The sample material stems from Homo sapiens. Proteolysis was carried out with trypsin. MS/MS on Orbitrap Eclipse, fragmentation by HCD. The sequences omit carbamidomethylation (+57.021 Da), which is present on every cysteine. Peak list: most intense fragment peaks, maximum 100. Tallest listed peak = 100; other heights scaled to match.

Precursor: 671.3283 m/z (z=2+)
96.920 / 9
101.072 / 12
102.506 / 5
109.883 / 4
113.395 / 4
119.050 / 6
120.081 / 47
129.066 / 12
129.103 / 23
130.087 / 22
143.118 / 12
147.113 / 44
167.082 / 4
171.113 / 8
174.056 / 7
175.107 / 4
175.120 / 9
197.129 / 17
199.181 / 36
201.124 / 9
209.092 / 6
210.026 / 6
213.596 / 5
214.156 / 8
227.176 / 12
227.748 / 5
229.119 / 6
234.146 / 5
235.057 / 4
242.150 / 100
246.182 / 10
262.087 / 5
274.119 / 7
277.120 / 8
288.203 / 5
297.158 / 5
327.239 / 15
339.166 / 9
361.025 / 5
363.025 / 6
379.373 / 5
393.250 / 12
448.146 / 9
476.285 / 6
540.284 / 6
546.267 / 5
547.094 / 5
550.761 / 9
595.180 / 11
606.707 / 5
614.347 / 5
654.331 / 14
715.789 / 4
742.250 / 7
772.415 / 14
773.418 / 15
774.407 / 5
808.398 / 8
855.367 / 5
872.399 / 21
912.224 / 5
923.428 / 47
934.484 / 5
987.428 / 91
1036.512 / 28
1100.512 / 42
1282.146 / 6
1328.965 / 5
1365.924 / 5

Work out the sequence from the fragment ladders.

The precursor sits at m/z 671.3283 with charge 2+, so the neutral mass is 1340.642 Da.

The y ladder begins at 19.018 (water plus a proton) and is read from the C-terminus:
y1 147.113: +128.095 = K
y2 246.182: +99.069 = V
y3 393.250: +147.068 = F
y4 540.284: +147.034 = M(+15.99)
y5 654.331: +114.047 = N
y? 872.399: +218.068 = a gap that fits A + M(+15.99), or M + S (order open)
y? 987.428: +115.029 = D
y? 1100.512: +113.084 = L/I
From the final y ion to the whole peptide (MH+): 241.14 = a gap that fits L/I + Q (order open)

For the b series, read from the N-terminus and start from a proton (1.007):
b? 129.066: +128.059 = a gap that fits Q, or A + G (order open)
b? 242.150: +113.084 = L/I

The steps fix <128.059>LLD<218.068>NM[Oxidation]FVK, where a mass stands for residues that they leave open. L = Leu or Ile.

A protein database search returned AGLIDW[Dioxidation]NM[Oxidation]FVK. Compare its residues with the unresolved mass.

128.059 = AG (calculated 128.059)
218.068 = W[Dioxidation] (calculated 218.069)
Total: 1340.643 Da calculated, 1340.642 Da from the precursor.

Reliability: fairly confident
Fragment annotation:
ion	m/z
b3	242.15
y7	987.43
F immonium	120.08
y7-CH4SO	923.43
y1	147.11
y8	1100.51
internal LI-CO	199.18
y8-CH4SO	1036.51
y1-H2O	129.10
y1-NH3	130.09
y6	872.40
y5	654.33
internal LI	227.18
b2	129.07
internal GL-CO	143.12
y3	393.25
a2	101.07
internal DW[Dioxidation]NM[Oxidation]	595.18
y2	246.18
internal ID-CO	201.12
y8 2+	550.76
internal DW[Dioxidation]N	448.15
y6-CH4SO	808.40
internal GL	171.11
a3	214.16
y4-CH4SO	476.29
internal ID	229.12
y4	540.28
y6-NH3	855.37
internal NM[Oxidation]	262.09